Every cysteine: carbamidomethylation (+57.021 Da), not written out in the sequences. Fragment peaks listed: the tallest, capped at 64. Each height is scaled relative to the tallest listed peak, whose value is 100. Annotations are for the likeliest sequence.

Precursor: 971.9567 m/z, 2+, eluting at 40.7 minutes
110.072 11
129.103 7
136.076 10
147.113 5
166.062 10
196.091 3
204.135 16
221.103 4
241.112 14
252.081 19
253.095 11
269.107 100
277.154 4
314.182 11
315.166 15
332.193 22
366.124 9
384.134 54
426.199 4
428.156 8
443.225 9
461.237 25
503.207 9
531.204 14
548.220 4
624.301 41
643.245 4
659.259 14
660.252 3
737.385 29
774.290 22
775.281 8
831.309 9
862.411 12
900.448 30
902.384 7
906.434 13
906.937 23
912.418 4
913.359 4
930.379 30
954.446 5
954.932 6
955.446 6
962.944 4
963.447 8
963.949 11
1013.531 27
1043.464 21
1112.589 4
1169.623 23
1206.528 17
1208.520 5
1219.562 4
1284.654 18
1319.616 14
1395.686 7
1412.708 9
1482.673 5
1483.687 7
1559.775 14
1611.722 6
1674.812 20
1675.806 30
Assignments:
  147.11 y1
  204.14 y2
  332.19 y3
  461.24 y4
  624.30 y5
  737.39 y6
  900.45 y7
  1013.53 y8
  1169.62 y10
  1284.65 y11
  1412.71 y12
  1559.78 y13
  1674.81 y14
  906.43 y15++
  269.11 b2
  384.13 b3
  531.20 b4
  659.26 b5
  774.29 b6
  831.31 b7
  930.38 b8
  1043.46 b9
  1206.53 b10
  1319.62 b11
  1482.67 b12
  1611.72 b13
  129.10 y1-H2O
  314.18 y3-H2O
  315.17 y3-NH3
  443.23 y4-H2O
  1395.69 y12-NH3
  366.12 b3-H2O
  913.36 b8-NH3
  241.11 a2
  503.21 a4
  902.38 a8
  962.94 prec-H2O++
  963.45 prec-NH3++
  253.10 internal-HD
  277.15 internal-LY
  110.07 imm(H)
  136.08 imm(Y)
  906.94 y15++ isotope
  963.95 prec-NH3++ isotope
  1483.69 b12 isotope
  1675.81 y14 isotope
Top candidate: MHDFQDGVLYLYEQGK (prob. 0.99)
Modifications: none | Chemical formula: C88H127N21O27S | Precursor mass error: +3.0 ppm | Source protein: Vacuolar protein sorting-associated protein 11 homolog (VPS11, Q9H270) | Protein's organism: Homo sapiens | Observed mass: 1941.899 Da | Residues the ladder does not order: none

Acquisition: Sampled organism(s): Homo sapiens. Note that fragmentation was by HCD.